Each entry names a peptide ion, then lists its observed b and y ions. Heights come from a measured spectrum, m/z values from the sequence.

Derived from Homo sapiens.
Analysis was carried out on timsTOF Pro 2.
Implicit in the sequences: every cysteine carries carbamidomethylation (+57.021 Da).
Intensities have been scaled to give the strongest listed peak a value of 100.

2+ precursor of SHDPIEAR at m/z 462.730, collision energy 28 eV
225.098: 4 <b2>
246.156: 1 <y2>
340.125: 17 <b3>
488.283: 3 <y4>
550.262: 5 <b5>
585.336: 100 <y5>
679.305: 5 <b6>
700.362: 34 <y6>
837.421: 2 <y7>

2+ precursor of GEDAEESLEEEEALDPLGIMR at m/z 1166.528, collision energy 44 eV
306.159: 66 <y2>
373.135: 44 <b4>
419.243: 43 <y3>
476.265: 61 <y4>
631.221: 50 <b6>
686.402: 100 <y6>
801.429: 20 <y7>
831.337: 35 <b8>
914.513: 20 <y8>
960.379: 17 <b9>
985.550: 28 <y9>
1089.422: 9 <b10>
1114.593: 20 <y10>
1218.464: 43 <b11>
1243.635: 23 <y11>
1347.507: 22 <b12>
1372.678: 33 <y12>
1531.628: 30 <b14>

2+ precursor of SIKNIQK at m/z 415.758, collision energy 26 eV
275.171: 18 <y2>
329.218: 12 <b3>
388.255: 4 <y3>
443.261: 4 <b4>
502.298: 37 <y4>
556.345: 11 <b5>
630.393: 100 <y5>
684.404: 6 <b6>
743.477: 14 <y6>

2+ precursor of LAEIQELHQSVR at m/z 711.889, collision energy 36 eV
314.171: 66 <b3>
361.219: 24 <y3>
427.255: 51 <b4>
489.278: 38 <y4>
555.314: 34 <b5>
626.337: 96 <y5>
684.356: 28 <b6>
739.421: 33 <y6>
797.440: 23 <b7>
868.464: 60 <y7>
934.499: 31 <b8>
996.522: 100 <y8>
1062.558: 16 <b9>
1109.606: 30 <y9>
1149.590: 19 <b10>
1238.649: 15 <y10>
1309.686: 6 <y11>

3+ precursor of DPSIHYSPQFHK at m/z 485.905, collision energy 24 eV
284.172: 100 <y2>
431.240: 58 <y3>
522.257: 9 <y8++>
550.262: 56 <b5>
559.299: 38 <y4>
578.799: 65 <y9++>
622.315: 51 <y10++>
655.302: 47 <b11++>
656.352: 62 <y5>
670.841: 50 <y11++>
743.383: 42 <y6>
906.447: 10 <y7>
1025.469: 18 <b9>

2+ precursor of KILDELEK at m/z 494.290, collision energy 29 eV
242.186: 18 <b2>
276.155: 19 <y2>
389.239: 24 <y3>
470.297: 9 <b4>
518.282: 36 <y4>
599.340: 20 <b5>
633.309: 21 <y5>
712.424: 9 <b6>
746.393: 100 <y6>
841.467: 9 <b7>
859.477: 52 <y7>

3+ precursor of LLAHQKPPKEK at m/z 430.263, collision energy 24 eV
276.155: 65 <y2>
298.213: 20 <b3>
363.729: 39 <y6++>
404.250: 23 <y3>
435.271: 51 <b4>
443.269: 42 <b8++>
496.288: 52 <y8++>
501.303: 41 <y4>
507.316: 30 <b9++>
531.806: 100 <y9++>
571.838: 32 <b10++>
588.348: 96 <y10++>
598.356: 74 <y5>
691.425: 15 <b6>
726.451: 28 <y6>
854.509: 49 <y7>
991.568: 15 <y8>